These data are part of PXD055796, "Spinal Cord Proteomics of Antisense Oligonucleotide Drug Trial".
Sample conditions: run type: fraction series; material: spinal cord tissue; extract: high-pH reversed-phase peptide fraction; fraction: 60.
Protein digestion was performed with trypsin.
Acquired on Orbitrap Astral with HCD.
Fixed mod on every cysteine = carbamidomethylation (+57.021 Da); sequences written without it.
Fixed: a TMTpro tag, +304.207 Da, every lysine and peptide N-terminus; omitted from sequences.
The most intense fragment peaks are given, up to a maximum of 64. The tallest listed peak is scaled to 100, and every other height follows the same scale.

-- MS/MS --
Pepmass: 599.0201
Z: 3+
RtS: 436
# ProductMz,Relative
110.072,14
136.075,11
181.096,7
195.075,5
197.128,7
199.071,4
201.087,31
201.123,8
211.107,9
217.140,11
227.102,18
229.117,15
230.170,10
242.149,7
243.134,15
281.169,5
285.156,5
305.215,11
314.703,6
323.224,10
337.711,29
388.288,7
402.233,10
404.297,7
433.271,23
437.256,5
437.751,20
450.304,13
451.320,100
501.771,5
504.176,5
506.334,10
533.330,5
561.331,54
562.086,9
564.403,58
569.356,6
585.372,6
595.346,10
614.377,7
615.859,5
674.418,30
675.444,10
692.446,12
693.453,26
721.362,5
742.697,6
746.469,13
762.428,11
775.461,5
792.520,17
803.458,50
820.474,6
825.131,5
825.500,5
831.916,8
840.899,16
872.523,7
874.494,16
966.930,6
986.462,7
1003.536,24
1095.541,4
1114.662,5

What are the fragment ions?
451.320 = y1 | 564.403 = y2 | 693.453 = y3 | 792.520 = y4 | 433.271 = b1 | 561.331 = b2 | 674.418 = b3 | 803.458 = b4 | 874.494 = b5 | 1003.536 = b6 | 533.330 = a2 | 775.461 = a4 | 201.087 = internal-EA | 201.123 = internal-EV-28 | 211.107 = internal-EV-18 | 229.117 = internal-EV | 242.149 = internal-QL | 243.134 = internal-LE | 305.215 = whole tag

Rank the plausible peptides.
- QQLEAEVELK	confident, 99%

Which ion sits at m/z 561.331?
m/z 561.331 represents b2, namely the first 2 residues (QQ), charge 1+.